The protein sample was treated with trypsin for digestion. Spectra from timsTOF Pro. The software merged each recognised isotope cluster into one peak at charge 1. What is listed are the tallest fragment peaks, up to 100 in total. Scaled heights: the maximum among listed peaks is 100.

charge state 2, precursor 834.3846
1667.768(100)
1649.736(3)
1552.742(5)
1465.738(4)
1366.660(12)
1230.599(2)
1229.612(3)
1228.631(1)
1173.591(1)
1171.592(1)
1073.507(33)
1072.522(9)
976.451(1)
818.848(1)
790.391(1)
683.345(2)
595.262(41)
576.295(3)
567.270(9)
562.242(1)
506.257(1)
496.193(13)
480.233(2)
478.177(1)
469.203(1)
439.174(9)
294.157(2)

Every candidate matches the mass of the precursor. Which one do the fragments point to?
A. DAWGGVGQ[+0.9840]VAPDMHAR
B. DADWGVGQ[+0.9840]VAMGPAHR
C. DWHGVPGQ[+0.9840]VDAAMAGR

DWHGVPGQ[+0.9840]VDAAMAGR (C). The b and y ions that match come to 1 for A, 2 for B and 10 for C.

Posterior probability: 0.95
Peak assignments: 294.157 [internal-HGV]; 439.174 [b3]; 496.193 [b4]; 567.270 [a5]; 576.295 [y6]; 595.262 [b5]; 790.391 [y8]; 976.451 [y10]; 1073.507 [y11]; 1229.612 [y13]; 1366.660 [y14]; 1552.742 [y15]; 1667.768 [p]